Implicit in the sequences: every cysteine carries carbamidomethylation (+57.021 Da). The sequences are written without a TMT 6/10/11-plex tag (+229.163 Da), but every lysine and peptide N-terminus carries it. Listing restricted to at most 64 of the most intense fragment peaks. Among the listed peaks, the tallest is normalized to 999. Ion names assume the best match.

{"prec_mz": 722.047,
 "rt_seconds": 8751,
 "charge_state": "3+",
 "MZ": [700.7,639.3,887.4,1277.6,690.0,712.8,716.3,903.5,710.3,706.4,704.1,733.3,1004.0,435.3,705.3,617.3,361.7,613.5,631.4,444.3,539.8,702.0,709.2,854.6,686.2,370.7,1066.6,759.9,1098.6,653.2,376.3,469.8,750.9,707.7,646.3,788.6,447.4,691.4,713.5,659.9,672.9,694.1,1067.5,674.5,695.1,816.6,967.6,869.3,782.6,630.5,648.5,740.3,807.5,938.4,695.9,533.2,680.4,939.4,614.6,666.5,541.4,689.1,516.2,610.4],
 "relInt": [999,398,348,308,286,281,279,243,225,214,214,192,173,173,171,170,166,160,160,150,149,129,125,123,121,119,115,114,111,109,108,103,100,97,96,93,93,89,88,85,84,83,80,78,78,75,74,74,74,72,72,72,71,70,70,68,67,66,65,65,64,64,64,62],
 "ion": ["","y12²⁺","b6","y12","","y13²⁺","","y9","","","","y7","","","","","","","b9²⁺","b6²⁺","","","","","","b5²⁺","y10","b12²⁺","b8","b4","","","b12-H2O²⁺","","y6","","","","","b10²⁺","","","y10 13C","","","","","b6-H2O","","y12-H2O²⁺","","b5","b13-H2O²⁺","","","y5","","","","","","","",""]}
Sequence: AQSHSFPNYGLSLGLTSR
Est. probability: 99%
Other candidates: none found
Calculated monoisotopic mass: 2163.1276 Da
Intensity explained: 37%
Protein match: Haloacid dehalogenase-like hydrolase domain-containing protein 3 (Hdhd3, A6J7V3)
Neutral mass: 2163.119 Da
Order not fixed by the main ion series: A1-H4, P7-N8, G14-R18

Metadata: The sample was taken from Rattus norvegicus. Sample details: strain: Han Wistar (RjHan:WI); time: 12 weeks on diet; diet: CDAA and CSAA animals mixed in one TMT plex. Cleavage enzyme: trypsin. The fragmentation method was CID, and the measurements were made on Orbitrap Fusion Lumos. The fragment scans are low resolution (about ±0.5 m/z).